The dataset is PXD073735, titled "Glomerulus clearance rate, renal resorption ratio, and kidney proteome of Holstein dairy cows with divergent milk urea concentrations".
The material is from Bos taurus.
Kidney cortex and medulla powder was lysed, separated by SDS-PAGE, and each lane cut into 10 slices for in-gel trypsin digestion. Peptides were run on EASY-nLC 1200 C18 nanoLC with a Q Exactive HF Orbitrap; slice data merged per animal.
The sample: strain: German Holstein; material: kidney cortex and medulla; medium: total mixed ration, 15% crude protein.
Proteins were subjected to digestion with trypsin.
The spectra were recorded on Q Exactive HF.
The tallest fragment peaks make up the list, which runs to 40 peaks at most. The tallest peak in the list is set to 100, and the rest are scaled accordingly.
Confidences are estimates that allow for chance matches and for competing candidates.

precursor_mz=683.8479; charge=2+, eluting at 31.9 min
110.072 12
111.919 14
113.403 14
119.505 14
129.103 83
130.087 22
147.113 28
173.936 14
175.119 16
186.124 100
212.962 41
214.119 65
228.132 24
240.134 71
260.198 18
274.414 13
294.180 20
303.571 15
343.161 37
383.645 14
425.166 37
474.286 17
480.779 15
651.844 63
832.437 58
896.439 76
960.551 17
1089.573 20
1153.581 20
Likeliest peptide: NVEKPVQM[+15.9949]MFK
Certainty: tentative
Other possibilities: NVEKPVQMM[+15.9949]FK [doubtful]
Positional isomers that this scan does not fully resolve.
Matched peaks (top candidate):
147.113 → y1
294.180 → y2
896.439 → y7
1153.581 → y9
214.119 → b2
343.161 → b3
129.103 → y1-18
130.087 → y1-17
832.437 → y7-64
1089.573 → y9-64
186.124 → a2
651.844 → precursor-64^2